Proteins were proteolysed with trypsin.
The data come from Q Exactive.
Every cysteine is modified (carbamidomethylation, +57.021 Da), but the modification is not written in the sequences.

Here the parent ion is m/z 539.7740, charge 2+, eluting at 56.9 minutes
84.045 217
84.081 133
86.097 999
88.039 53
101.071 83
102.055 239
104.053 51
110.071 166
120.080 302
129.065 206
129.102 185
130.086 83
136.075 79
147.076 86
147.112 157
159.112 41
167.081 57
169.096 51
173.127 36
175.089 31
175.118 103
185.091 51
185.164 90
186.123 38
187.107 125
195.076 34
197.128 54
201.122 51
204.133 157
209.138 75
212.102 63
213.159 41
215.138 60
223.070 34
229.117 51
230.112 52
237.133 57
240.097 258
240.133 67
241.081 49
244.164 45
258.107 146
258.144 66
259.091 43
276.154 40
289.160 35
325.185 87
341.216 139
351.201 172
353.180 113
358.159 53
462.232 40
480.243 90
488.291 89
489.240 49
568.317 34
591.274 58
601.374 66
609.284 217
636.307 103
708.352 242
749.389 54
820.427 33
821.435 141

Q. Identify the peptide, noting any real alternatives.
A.
1) EQIVEEFGK - high

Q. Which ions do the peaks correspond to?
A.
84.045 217 immonium E-H2O
84.081 133 immonium K-NH3
86.097 999 immonium L/I
88.039 53 n/a
101.071 83 immonium Q
102.055 239 a1
104.053 51 n/a
110.071 166 n/a
120.080 302 immonium F
129.065 206 n/a
129.102 185 y1-H2O
130.086 83 y1-NH3
136.075 79 n/a
147.076 86 n/a
147.112 157 y1
159.112 41 n/a
167.081 57 n/a
169.096 51 n/a
173.127 36 n/a
175.089 31 n/a
175.118 103 n/a
185.091 51 n/a
185.164 90 int IV-CO
186.123 38 y2-H2O
187.107 125 y2-NH3
195.076 34 n/a
197.128 54 n/a
201.122 51 int VE-CO
204.133 157 y2
209.138 75 n/a
212.102 63 n/a
213.159 41 int IV
215.138 60 n/a
223.070 34 n/a
229.117 51 int VE
230.112 52 a2
237.133 57 n/a
240.097 258 b2-H2O
240.133 67 n/a
241.081 49 b2-NH3
244.164 45 n/a
258.107 146 b2
258.144 66 n/a
259.091 43 int EE
276.154 40 n/a
289.160 35 n/a
325.185 87 n/a
341.216 139 int QIV
351.201 172 y3
353.180 113 b3-H2O
358.159 53 int VEE
462.232 40 y4-H2O
480.243 90 y4
488.291 89 n/a
489.240 49 n/a
568.317 34 n/a
591.274 58 y5-H2O
601.374 66 n/a
609.284 217 y5
636.307 103 n/a
708.352 242 y6
749.389 54 n/a
820.427 33 n/a
821.435 141 y7
Likely interfering peptide: VSAALFAENR (2+), giving 175.118 = y1, 258.144 = b3, 289.160 = y2, 489.240 = y4, 636.307 = y5, 749.389 = y6, 820.427 = y7